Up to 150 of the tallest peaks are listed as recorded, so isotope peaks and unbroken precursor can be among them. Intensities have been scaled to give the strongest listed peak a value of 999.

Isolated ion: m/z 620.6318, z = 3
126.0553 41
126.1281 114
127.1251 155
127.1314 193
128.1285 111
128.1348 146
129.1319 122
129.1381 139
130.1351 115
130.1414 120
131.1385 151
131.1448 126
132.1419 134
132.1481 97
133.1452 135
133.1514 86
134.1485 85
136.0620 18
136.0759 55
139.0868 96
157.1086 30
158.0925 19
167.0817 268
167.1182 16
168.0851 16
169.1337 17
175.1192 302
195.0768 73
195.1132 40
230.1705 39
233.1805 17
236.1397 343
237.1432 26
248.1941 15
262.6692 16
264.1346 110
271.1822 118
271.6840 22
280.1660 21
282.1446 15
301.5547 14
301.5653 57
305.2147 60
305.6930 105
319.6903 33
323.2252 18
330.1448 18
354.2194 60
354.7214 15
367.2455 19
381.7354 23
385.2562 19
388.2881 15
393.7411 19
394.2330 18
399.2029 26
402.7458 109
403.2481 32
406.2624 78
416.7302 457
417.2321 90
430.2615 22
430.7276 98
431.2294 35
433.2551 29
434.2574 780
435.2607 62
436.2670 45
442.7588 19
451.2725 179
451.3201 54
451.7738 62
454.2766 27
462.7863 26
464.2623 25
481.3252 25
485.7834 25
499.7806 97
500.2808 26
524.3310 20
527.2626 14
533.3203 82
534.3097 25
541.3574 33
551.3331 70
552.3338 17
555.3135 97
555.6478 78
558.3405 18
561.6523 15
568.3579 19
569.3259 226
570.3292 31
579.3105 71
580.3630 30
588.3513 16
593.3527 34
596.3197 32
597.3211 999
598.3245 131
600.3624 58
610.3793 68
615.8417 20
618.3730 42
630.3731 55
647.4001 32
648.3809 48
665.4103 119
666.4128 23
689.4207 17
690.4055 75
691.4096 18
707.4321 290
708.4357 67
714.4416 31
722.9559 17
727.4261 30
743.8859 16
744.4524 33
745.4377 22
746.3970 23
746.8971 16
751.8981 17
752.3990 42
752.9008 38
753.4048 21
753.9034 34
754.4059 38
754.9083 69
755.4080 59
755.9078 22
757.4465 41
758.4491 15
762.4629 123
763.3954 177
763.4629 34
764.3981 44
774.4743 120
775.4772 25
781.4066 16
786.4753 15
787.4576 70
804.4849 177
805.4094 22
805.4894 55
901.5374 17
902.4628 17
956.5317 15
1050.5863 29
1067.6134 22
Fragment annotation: [(126.13, "tag reporter"), (127.13, "tag reporter"), (127.13, "tag reporter"), (128.13, "tag reporter"), (128.13, "tag reporter"), (129.13, "tag reporter"), (129.14, "tag reporter"), (130.14, "tag reporter"), (130.14, "tag reporter"), (131.14, "tag reporter"), (131.14, "tag reporter"), (132.14, "tag reporter"), (132.15, "tag reporter"), (133.15, "tag reporter"), (133.15, "tag reporter"), (134.15, "tag reporter"), (136.08, "imm Y"), (157.11, "y1-H2O+"), (158.09, "y1-NH3+"), (167.12, "internal-PP-CO"), (175.12, "y1+"), (195.11, "internal-PP"), (262.67, "y4-NH3++"), (271.18, "y4++"), (271.68, "y4++ 13C"), (305.21, "whole tag"), (305.69, "y5-H3PO4++"), (354.22, "y6-H3PO4++"), (354.72, "y6-H3PO4++ 13C"), (367.25, "internal-PLR"), (402.75, "y7-H3PO4++"), (403.25, "y7-H3PO4++ 13C"), (406.26, "a1+"), (434.26, "b1+"), (435.26, "b1+ 13C"), (451.27, "y8-H3PO4++"), (451.77, "y8-H3PO4++ 13C"), (524.33, "y4-NH3+"), (541.36, "y4+"), (569.33, "a2+"), (570.33, "a2+ 13C"), (579.31, "b2-H2O+"), (597.32, "b2+"), (598.32, "b2+ 13C"), (610.38, "y5-H3PO4+"), (707.43, "y6-H3PO4+"), (708.44, "y6-H3PO4+ 13C"), (763.40, "b4-H3PO4+"), (764.40, "b4-H3PO4+ 13C"), (804.48, "y7-H3PO4+"), (805.41, "y6+"), (805.49, "y7-H3PO4+ 13C"), (901.54, "y8-H3PO4+"), (902.46, "y7+")]
Best hit: [TMTpro]-EYPS[Phospho]PPPS[Phospho]PLRR (prob. 99%)
Molecular formula: C71[13C]7H125N19[15N]2O27P2
Theoretical neutral mass: 1858.8705 Da
Mass error: +1.7 ppm
Bonds covered: 6 of 11
Measured neutral mass: 1858.874 Da
Order taken from the database: P3-P5, P7-S8, P9-R11

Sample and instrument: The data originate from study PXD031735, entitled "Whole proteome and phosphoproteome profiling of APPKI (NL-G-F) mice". The sample under study is from Mus musculus. Brain proteome and phosphoproteome of APP knock-in (NL-G-F) mice were profiled with TMT labelling and compared with wild type controls to understand molecular changes in amyloid pathology. Experimental condition: material: brain. The proteins had been digested by trypsin. The instrument in this experiment was Q Exactive HF; ions were fragmented by HCD.